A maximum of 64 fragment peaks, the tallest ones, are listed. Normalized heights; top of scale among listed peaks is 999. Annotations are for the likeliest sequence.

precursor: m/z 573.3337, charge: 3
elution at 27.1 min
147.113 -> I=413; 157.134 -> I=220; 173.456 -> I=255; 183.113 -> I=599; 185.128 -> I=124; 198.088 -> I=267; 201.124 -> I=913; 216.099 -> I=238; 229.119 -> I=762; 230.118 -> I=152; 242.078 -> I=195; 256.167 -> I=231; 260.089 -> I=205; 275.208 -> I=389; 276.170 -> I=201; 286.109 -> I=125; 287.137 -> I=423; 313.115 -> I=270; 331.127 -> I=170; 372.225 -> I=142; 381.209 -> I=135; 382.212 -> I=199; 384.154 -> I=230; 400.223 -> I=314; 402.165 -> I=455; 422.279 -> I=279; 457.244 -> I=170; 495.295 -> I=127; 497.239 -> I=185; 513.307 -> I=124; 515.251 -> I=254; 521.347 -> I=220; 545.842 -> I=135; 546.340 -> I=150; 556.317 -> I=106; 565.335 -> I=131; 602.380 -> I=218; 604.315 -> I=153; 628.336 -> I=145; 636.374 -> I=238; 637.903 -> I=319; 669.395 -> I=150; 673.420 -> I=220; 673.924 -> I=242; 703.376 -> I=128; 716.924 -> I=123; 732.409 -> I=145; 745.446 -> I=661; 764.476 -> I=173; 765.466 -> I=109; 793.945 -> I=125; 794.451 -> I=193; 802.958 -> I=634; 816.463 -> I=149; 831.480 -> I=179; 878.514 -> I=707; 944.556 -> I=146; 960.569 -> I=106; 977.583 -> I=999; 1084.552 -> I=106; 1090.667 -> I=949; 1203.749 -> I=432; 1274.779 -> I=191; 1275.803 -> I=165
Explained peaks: y1 = 147.113 | y2 = 275.208 | y3 = 422.279 | y4 = 521.347 | y5 = 636.374 | y6 = 764.476 | y7 = 878.514 | y8 = 977.583 | y9 = 1090.667 | y9^2+ = 545.842 | y10 = 1203.749 | y10^2+ = 602.380 | y11 = 1274.779 | y11^2+ = 637.903 | y12^2+ = 673.420 | y13^2+ = 716.924 | y14^2+ = 745.446 | y15^2+ = 802.958 | b2 = 229.119 | b6 = 515.251 | b7 = 628.336 | y8-NH3 = 960.569 | y15-H2O^2+ = 793.945 | y15-NH3^2+ = 794.451 | b6-H2O = 497.239 | a2 = 201.124 | int. AL-CO = 157.134 | int. AL = 185.128 | int. GSA-H2O = 198.088 | int. GSA = 216.099 | int. DGS-H2O = 242.078 | int. AAL = 256.167 | int. DGS = 260.089 | int. FK = 276.170 | int. GSAA = 287.137 | int. DGSA = 331.127 | int. VNKD = 457.244 | y9^2+ isotope = 546.340 | y12^2+ isotope = 673.924
Ranked matches:
1. LDGSAALLVNKDVFKK, 99%
Modifications: none; Formula: C78H132N20O23; Calculated monoisotopic mass: 1716.9774 Da; Backbone bonds with an ion: 15 of 15; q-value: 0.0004; Protein: ABC transporter, solute-binding protein (HMPREF0397_0709, D5RBX4); Protein's organism: Fusobacterium nucleatum; Precursor neutral mass: 1716.979 Da; Order taken from the database: none

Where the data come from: In terms of species, the sample is from Fusobacterium nucleatum subsp. nucleatum ATCC 23726. Sample details: strain: ATCC 23726. Cleaved with trypsin. For these measurements the instrument was Orbitrap Fusion and fragmentation was done by HCD.